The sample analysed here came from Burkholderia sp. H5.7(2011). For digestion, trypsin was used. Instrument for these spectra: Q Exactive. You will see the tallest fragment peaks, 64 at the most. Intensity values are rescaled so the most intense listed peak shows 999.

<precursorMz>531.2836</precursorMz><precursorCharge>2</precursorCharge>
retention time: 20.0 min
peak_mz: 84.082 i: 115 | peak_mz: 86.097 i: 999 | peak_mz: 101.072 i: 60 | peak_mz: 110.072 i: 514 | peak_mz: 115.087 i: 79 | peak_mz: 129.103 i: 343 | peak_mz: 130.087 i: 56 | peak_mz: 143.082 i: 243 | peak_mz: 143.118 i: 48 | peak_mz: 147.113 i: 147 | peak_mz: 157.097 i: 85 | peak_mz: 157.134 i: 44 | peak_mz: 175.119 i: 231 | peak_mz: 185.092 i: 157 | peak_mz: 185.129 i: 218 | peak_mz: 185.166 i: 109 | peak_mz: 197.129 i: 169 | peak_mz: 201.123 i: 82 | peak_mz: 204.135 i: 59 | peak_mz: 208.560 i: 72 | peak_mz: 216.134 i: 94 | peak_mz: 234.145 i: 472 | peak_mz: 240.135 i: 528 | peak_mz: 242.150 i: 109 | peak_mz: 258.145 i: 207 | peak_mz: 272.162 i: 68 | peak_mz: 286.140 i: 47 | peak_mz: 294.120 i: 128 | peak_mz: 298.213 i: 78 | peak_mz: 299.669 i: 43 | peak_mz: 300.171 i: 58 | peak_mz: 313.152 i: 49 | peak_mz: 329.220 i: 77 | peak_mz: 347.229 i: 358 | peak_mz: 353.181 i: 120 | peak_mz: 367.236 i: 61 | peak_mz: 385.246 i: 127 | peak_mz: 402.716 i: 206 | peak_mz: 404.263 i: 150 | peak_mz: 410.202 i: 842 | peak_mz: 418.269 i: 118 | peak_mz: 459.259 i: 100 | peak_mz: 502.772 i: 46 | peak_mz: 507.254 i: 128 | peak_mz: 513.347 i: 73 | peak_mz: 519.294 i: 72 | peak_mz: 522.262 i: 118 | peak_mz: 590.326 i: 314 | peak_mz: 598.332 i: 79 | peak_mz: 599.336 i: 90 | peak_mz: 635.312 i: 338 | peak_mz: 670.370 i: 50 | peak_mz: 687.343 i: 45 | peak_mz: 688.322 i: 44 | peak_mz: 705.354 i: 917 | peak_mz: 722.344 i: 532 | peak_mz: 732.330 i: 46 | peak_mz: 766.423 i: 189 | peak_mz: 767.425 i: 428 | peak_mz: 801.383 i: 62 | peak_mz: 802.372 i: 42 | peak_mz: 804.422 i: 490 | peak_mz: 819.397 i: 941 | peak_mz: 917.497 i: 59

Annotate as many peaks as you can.
175.119,y(1) +R
404.263,y(3) +KT
519.294,y(4) +D
590.326,y(5) +A
705.354,y(6) +D
353.181,y(6)++
804.422,y(7) +V
402.716,y(7)++
459.259,y(8)++ +L
502.772,y(9)++ +S
258.145,b(3) +GSL
687.343,y(6)-H2O
688.322,y(6)-NH3
240.135,b(3)-H2O
286.140,VDA internal
84.082,imm(K-NH3)
86.097,imm(L/I)

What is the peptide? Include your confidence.
- GSLVDADKTR (high)
Likely also present: AAVPSGASTGSR (2+, m/z 530.77): b(2) 143.082, b(3) 242.150, y(5) 507.254, y(7) 635.312, y(8) 722.344, y(9) 819.397